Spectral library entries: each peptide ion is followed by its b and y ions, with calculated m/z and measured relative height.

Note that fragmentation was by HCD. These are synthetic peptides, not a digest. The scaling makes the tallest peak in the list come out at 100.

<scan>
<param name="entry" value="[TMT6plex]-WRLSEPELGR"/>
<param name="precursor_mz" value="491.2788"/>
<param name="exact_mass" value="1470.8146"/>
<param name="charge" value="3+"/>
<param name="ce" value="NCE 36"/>
<peak_mz>175.119 232.140 286.164 286.679 345.224 386.737 416.250 451.258 474.267 499.785 564.306 571.320 620.848 649.359 700.362 772.467 787.394 900.479 1127.605</peak_mz>
<i>62 9 22 23 44 8 7 36 12 10 95 100 20 28 8 4 17 15 10</i>
<annotation>"y1" "y2" "y5^2" "b2^2" "y3" "b4^2" "b1" "b5^2" "y4" "b6^2" "b7^2" "y5" "b8^2" "b9^2" "y6" "b4" "y7" "y8" "b7"</annotation>
</scan>

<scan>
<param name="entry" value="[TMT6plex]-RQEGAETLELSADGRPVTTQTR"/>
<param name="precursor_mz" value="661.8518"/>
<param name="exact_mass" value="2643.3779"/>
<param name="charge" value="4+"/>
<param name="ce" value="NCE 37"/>
<peak_mz>175.119 322.190 350.701 386.219 386.271 401.725 450.740 501.264 505.273 508.286 557.806 565.799 601.318 606.321 614.988 622.328 643.372 644.834 647.339 678.870 680.362 701.376 705.389 722.386 757.904 765.897 771.431 790.413 802.442 815.418 822.439 824.096 843.928 872.963 900.474 937.484 1001.521 1114.605 1243.648</peak_mz>
<i>11 8 3 3 1 4 16 17 3 100 15 3 5 8 11 45 1 20 3 13 3 23 3 9 4 20 1 1 35 37 11 3 1 9 4 3 7 3 4</i>
<annotation>"y1" "b3^2" "b4^2" "b5^2" "b1" "y7^2" "b6^2" "b7^2" "y4" "y9^2" "b8^2" "y10^2" "y11^2" "y5" "b15^3" "b9^2" "b3" "y12^2" "b16^3" "b10^2" "b17^3" "y13^2" "y6" "b11^2" "b12^2" "y14^2" "b5" "b20^3" "y7" "b13^2" "y15^2" "b21^3" "b14^2" "y16^2" "b6" "y17^2" "b7" "b8" "b9"</annotation>
</scan>

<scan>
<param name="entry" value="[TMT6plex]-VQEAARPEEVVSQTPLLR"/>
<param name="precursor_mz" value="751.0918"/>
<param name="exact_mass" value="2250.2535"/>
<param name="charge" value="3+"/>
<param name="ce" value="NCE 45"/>
<peak_mz>175.119 288.203 329.239 401.287 442.761 457.297 491.288 498.340 555.809 586.340 599.388 620.330 657.377 669.864 719.399 728.414 762.431 762.915 814.478 826.944 833.468 884.515 913.547 1012.615 1039.078 1141.658 1239.653 1270.700 1338.721 1367.753</peak_mz>
<i>100 11 41 3 8 38 2 28 11 59 9 51 43 31 21 23 3 17 22 10 5 3 15 10 1 8 2 4 2 18</i>
<annotation>"y1" "y2" "b1" "y3" "b6^2" "b2" "b7^2" "y4" "b8^2" "b3" "y5" "b9^2" "b4" "b10^2" "b11^2" "b5" "y13^2" "b12^2" "y7" "b13^2" "y15^2" "b6" "y8" "y9" "b17^2" "y10" "b9" "y11" "b10" "y12"</annotation>
</scan>

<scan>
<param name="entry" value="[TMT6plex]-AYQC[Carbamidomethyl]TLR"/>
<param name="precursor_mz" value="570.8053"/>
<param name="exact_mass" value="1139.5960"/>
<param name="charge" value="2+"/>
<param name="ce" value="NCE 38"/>
<peak_mz>175.119 288.203 301.207 389.251 464.271 549.281 592.329 677.340 752.360 840.403 853.408 966.492</peak_mz>
<i>100 12 34 7 34 24 56 14 30 32 47 20</i>
<annotation>"y1" "y2" "b1" "y3" "b2" "y4" "b3" "y5" "b4" "y6" "b5" "b6"</annotation>
</scan>